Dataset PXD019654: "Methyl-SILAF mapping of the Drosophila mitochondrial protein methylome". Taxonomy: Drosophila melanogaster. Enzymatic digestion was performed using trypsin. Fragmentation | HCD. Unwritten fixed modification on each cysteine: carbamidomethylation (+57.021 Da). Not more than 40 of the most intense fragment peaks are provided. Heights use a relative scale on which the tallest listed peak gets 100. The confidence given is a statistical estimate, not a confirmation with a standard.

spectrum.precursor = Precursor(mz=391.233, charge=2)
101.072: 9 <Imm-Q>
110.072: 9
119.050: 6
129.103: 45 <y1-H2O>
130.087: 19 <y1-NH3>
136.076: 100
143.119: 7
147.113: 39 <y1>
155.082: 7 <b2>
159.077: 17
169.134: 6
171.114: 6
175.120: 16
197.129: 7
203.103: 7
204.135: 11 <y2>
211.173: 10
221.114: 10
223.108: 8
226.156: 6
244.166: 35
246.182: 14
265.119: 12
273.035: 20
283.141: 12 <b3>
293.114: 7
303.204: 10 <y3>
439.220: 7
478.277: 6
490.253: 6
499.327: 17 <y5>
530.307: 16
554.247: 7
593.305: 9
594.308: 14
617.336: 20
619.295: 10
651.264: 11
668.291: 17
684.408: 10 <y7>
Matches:
* PGQPVVGK: 99%
Mods: none
Molecular formula: C35H60N10O10
Theoretical neutral mass: 780.4494 Da
Matched intensity: 30%
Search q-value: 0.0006
Source protein: Sphingosine-1-phosphate lyase (Sply, Q9V7Y2)
Protein positions: 504-511
Protein's organism: Drosophila melanogaster
Measured neutral mass: 780.451 Da
Residues the ladder does not order: P4-V5